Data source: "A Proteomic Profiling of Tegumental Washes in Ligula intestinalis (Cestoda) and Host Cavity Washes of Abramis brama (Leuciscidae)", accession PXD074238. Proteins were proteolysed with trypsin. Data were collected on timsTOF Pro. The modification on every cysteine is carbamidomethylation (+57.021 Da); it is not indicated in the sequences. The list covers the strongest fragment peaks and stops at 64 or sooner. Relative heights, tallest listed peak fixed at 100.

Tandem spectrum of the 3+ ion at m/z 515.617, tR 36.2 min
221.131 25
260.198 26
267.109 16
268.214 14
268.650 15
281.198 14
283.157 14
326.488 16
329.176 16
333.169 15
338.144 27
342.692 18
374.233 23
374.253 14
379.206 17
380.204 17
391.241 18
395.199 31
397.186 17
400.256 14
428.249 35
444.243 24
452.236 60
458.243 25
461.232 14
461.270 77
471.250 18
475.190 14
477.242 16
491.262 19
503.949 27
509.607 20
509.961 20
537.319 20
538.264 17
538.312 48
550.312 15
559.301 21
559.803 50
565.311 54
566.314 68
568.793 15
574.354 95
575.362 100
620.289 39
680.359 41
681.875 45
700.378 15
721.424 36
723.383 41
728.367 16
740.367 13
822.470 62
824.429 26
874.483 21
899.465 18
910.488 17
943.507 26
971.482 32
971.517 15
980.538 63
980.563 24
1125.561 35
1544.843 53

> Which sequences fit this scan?
#1 GKLEHASTFLSNLK - 0.99

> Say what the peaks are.
y2 260.198, b3-18 281.198, b5^2 283.157, internal EHA 338.144, y3 374.233, a4 400.256, b4 428.249, y4-17 444.243, y4 461.270, b9-18^2 477.242, prec-18^3 509.607, y10^2 559.301, b5 565.311, y5 574.354, y12^2 680.359, y6 721.424, b7 723.383, y7 822.470, b8 824.429, b9 971.482, y9 980.538, prec 1544.843

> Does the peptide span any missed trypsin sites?
1 (after K2).